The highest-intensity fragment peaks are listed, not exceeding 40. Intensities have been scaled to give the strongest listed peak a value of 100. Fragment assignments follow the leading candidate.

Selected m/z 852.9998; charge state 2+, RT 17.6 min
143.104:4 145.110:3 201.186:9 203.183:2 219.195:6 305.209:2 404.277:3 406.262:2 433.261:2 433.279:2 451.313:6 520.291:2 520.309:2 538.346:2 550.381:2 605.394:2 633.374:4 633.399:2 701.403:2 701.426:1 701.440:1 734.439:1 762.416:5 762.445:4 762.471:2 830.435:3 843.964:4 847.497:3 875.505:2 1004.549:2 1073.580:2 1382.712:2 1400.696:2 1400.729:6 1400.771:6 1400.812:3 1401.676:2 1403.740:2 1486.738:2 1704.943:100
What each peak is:
mz,ion
1704.943,prec
451.313,y1
762.416,b4
843.964,prec-18^2
830.435,y4
875.505,b5
701.403,y3
406.262,b1
1004.549,b6
305.209,whole tag
633.399,b3
520.309,b2
605.394,a3
1073.580,b7-18
Candidate peptides:
* (+304.21)-TNLELESYK(+304.21): high, 90%
PTMs: an iTRAQ 8-plex tag on the N-terminus and an iTRAQ 8-plex tag on K9 | Cleavages seen: 7 of 8 | Measured neutral mass: 1703.985 Da

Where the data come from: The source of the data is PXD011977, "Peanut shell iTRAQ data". Organism(s): Arachis hypogaea. Recorded for this sample: run type: fraction series; material: shell; extract: high-pH reversed-phase peptide fraction; itraq channels: mixed treatment conditions. Digestion enzyme: trypsin. Instrument used: TripleTOF 5600.